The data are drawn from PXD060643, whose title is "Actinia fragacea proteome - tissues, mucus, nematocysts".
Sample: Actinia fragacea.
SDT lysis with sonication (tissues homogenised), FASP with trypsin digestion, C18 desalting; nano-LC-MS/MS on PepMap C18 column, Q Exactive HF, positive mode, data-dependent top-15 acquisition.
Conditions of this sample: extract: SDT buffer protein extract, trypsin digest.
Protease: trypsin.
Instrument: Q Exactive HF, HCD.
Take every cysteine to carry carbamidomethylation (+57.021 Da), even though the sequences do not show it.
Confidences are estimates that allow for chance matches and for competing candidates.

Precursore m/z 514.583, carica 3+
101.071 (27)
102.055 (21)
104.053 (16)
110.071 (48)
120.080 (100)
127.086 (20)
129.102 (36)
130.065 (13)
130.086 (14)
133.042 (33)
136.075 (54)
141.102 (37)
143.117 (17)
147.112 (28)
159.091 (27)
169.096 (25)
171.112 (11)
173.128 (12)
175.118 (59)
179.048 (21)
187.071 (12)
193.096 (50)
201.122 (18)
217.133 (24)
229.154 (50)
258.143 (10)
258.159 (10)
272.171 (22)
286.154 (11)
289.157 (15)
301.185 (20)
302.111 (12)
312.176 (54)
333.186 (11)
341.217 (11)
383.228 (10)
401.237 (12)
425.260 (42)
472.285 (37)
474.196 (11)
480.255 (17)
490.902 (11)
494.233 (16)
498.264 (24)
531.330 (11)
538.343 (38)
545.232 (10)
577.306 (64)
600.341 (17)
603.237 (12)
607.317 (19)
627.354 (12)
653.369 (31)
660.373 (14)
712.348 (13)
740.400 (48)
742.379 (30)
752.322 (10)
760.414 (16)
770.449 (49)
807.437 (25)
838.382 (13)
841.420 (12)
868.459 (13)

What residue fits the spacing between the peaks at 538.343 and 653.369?
The peaks are 115.026 apart, matching aspartate (D) with residue mass 115.027.

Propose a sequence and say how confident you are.
APFDNEQSDLIHR, probability 0.99

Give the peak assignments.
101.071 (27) imm(Q)
102.055 (21) imm(E)
104.053 (16) n/a
110.071 (48) imm(H)
120.080 (100) imm(F)
127.086 (20) n/a
129.102 (36) n/a
130.065 (13) n/a
130.086 (14) n/a
133.042 (33) n/a
136.075 (54) n/a
141.102 (37) a2
143.117 (17) n/a
147.112 (28) n/a
159.091 (27) n/a
169.096 (25) b2
171.112 (11) n/a
173.128 (12) n/a
175.118 (59) y1
179.048 (21) n/a
187.071 (12) n/a
193.096 (50) n/a
201.122 (18) n/a
217.133 (24) n/a
229.154 (50) n/a
258.143 (10) n/a
258.159 (10) n/a
272.171 (22) n/a
286.154 (11) n/a
289.157 (15) n/a
301.185 (20) n/a
302.111 (12) n/a
312.176 (54) y2
333.186 (11) n/a
341.217 (11) n/a
383.228 (10) n/a
401.237 (12) n/a
425.260 (42) y3
472.285 (37) n/a
474.196 (11) internal PFDN
480.255 (17) n/a
490.902 (11) y12^3
494.233 (16) n/a
498.264 (24) n/a
531.330 (11) n/a
538.343 (38) y4
545.232 (10) b5
577.306 (64) n/a
600.341 (17) n/a
603.237 (12) internal PFDNE
607.317 (19) n/a
627.354 (12) n/a
653.369 (31) y5
660.373 (14) n/a
712.348 (13) n/a
740.400 (48) y6
742.379 (30) n/a
752.322 (10) n/a
760.414 (16) n/a
770.449 (49) n/a
807.437 (25) n/a
838.382 (13) n/a
841.420 (12) n/a
868.459 (13) y7